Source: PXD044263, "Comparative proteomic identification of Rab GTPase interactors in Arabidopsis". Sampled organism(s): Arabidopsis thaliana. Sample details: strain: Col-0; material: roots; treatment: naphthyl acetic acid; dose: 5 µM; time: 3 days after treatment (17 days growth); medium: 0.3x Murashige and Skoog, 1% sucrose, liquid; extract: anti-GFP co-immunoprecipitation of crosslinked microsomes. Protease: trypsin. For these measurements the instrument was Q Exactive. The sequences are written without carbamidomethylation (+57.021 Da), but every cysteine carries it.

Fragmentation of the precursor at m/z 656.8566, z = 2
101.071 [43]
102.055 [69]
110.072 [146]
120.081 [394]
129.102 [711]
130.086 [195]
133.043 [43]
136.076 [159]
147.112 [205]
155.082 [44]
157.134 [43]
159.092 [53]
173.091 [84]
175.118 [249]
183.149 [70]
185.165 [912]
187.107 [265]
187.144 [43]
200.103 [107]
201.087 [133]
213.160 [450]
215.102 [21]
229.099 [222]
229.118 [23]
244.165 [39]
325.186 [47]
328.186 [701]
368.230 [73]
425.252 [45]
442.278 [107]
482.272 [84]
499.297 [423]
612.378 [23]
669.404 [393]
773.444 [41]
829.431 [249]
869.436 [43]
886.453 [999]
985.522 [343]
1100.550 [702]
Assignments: y1 +R = 175.118, y4 +GPL = 442.278, y5 +G = 499.297, y6 +I = 612.378, y7 +G = 669.404, y8 +C = 829.431, y9 +G = 886.453, y10 +V = 985.522, y11 +D = 1100.550, b2 +VL = 213.160, b3 +D = 328.186, y3-NH3 = 368.230, y4-NH3 = 425.252, y5-NH3 = 482.272, a2 = 185.165, int GP = 155.082, int DV-CO = 187.107, int DV = 215.102, int LD = 229.118, int IGGP = 325.186, imm C(cam) = 133.043
Likeliest peptide: VLDVGCGIGGPLR (confidence 99%)
Modifications: only the fixed ones
Elemental formula: C56H97N17O17S
Error: +1.3 ppm
Intensity explained: 69%
Bonds covered: 9 of 12
Precursor neutral mass: 1311.699 Da